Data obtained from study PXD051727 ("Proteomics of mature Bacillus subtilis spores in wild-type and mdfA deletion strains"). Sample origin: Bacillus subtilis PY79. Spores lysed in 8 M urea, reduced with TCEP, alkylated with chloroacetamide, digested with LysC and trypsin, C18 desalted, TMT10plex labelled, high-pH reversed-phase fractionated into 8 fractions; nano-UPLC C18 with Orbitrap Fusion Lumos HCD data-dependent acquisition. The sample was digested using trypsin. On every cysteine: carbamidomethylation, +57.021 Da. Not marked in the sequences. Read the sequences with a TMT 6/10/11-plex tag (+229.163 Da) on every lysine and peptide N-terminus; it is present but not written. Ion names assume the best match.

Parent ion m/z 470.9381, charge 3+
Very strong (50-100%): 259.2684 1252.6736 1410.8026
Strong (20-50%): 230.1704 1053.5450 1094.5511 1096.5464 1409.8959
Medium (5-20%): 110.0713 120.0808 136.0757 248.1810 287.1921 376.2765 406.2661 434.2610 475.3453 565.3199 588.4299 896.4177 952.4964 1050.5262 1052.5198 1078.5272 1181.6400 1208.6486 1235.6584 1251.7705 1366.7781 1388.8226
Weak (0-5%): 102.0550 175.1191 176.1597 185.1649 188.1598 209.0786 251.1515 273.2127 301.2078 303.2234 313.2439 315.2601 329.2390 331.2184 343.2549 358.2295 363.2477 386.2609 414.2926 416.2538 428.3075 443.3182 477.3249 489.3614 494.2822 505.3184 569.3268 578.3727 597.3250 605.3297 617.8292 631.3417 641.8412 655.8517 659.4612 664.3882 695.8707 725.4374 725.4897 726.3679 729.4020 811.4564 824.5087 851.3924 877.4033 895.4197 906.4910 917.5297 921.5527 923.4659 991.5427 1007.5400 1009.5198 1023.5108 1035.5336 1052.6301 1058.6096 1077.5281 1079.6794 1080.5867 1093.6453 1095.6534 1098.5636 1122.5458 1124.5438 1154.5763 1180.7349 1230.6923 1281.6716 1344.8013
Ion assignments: 376.2765 = y1+ +K; 505.3184 = y2+ +E; 917.5297 = y7+; 1080.5867 = y8+ +Y; 331.2184 = b1+ +T; 494.2822 = b2+ +Y; 565.3199 = b3+ +A; 906.4910 = b7+; 1035.5336 = b8+ +E; 303.2234 = a1+; 1007.5400 = a8+; 1410.8026 = prec+; 102.0550 = imm(E); 136.0757 = imm(Y); 230.1704 = intact tag
Call: TYAIGGNEK [90%]
PTMs: only the fixed ones
Formula: C57[13C]8H105N13[15N]2O19
Calculated mass: 1409.7920 Da
Precursor mass error: +0.3 ppm
Share of listed intensity explained: 23%
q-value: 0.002
Protein: Ribose import permease protein RbsC (rbsC, P36948)
Protein positions: 199-207
Protein's organism: Bacillus subtilis
Order not fixed by the main ion series: I4-N7
Probable second peptide in the scan: GFYEFM(ox)HHLVK, charge 4, m/z 471.26; its peaks: 434.2610 = b2+; 475.3453 = y2+; 588.4299 = y3+; 597.3250 = b3+; 725.4897 = y4+; 726.3679 = b4+